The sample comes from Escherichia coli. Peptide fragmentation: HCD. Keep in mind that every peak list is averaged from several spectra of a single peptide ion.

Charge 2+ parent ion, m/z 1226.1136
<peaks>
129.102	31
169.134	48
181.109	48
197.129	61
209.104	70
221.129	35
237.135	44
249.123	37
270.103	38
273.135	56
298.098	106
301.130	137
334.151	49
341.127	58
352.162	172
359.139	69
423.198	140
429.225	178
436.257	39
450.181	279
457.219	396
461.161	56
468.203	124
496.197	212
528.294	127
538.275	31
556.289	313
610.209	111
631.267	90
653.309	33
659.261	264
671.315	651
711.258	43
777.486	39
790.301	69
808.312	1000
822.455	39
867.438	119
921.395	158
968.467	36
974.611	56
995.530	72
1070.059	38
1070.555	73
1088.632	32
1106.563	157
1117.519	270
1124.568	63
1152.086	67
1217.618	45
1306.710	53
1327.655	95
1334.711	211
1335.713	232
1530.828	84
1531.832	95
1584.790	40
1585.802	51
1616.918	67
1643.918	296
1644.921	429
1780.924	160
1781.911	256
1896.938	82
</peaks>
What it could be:
- TFAHVDPVKEPIPVIPTC[+57.0215]HYM (near certain)
Elemental formula: C113H171N27O30S2
Monoisotopic mass: 2450.2127 Da
Matched intensity: 91%
Backbone bonds with an ion: 14 of 20
Protein match: Succinate dehydrogenase flavoprotein subunit (sdhA, P0AC41)
Protein positions: 336-356
Protein's organism: Escherichia coli
Residues the ladder does not order: T1-F2, A3-H4, P7-V8, P11-I12, P13-V14, Y20-M21
Peaks accounted for: 169.134 [int. PV-CO] | 181.109 [int. AH-CO] | 197.129 [int. PV] | 209.104 [int. AH] | 221.129 [a2] | 237.135 [int. HV] | 249.123 [b2] | 270.103 [int. C[+57.0215]H-CO] | 273.135 [int. HY-CO] | 298.098 [int. C[+57.0215]H] | 301.130 [int. HY] | 341.127 [int. PTC[+57.0215]-H2O] | 352.162 [int. HVD] | 359.139 [int. PTC[+57.0215]] | 423.198 [int. AHVD] | 429.225 [a4] | 450.181 [y3] | 457.219 [b4] | 461.161 [int. C[+57.0215]HY] | 496.197 [int. PTC[+57.0215]H] | 528.294 [a5] | 538.275 [b5-H2O] | 556.289 [b5] | 610.209 [y4] | 653.309 [b6-H2O] | 659.261 [int. PTC[+57.0215]HY] | 671.315 [b6] | 711.258 [y5] | 790.301 [y6-H2O] | 808.312 [y6] | 822.455 [b15 2+] | 867.438 [b8] | 921.395 [y7] | 995.530 [b9] | 1070.059 [b19 2+] | 1070.555 [b19 2+ isotope] | 1106.563 [b10-H2O] | 1117.519 [y9] | 1124.568 [b10] | 1306.710 [a12] | 1327.655 [y11] | 1334.711 [b12] | 1335.713 [b12 isotope] | 1530.828 [b14] | 1531.832 [b14 isotope] | 1584.790 [y13] | 1585.802 [y13 isotope] | 1643.918 [b15] | 1644.921 [b15 isotope] | 1780.924 [y15] | 1781.911 [y15 isotope]